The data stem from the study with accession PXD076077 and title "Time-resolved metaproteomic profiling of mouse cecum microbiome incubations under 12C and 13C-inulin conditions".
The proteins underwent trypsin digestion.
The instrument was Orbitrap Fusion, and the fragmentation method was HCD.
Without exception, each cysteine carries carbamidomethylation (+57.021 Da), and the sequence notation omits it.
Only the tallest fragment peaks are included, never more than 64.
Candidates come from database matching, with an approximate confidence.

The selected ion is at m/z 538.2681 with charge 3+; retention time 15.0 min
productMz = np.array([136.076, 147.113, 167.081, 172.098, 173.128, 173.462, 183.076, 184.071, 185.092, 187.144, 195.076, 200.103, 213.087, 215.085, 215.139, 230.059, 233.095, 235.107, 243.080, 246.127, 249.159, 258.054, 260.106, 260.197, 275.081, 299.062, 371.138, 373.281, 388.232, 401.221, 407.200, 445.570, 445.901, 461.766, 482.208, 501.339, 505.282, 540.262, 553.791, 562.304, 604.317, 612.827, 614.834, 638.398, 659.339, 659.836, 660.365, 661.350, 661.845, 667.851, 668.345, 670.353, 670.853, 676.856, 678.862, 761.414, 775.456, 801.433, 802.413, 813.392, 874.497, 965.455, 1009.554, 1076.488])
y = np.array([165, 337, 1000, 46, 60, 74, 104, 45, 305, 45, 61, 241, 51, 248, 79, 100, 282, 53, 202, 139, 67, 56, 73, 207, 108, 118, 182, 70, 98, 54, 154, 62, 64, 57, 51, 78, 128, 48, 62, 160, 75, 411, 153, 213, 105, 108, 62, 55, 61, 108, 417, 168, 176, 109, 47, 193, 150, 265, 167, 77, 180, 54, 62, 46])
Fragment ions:
y1 +K 147.113
y2 +I 260.197
y3 +L 373.281
y3^2+ 187.144
y4 +Q 501.339
y5 +H 638.398
y6 +H 775.456
y6^2+ 388.232
y7^2+ +F 461.766
y8 +S 1009.554
y8^2+ 505.282
y9^2+ +N 562.304
y10^2+ +T 612.827
y11^2+ +Q 676.856
y9-NH3^2+ 553.791
y10-NH3^2+ 604.317
y11-H2O^2+ 667.851
y11-NH3^2+ 668.345
b2-H2O 243.080
b3-H2O 371.138
a2 233.095
Plausible peptides:
* EMQTNSFHHQLIK: 0.99
Backbone bonds with an ion: 11 of 12
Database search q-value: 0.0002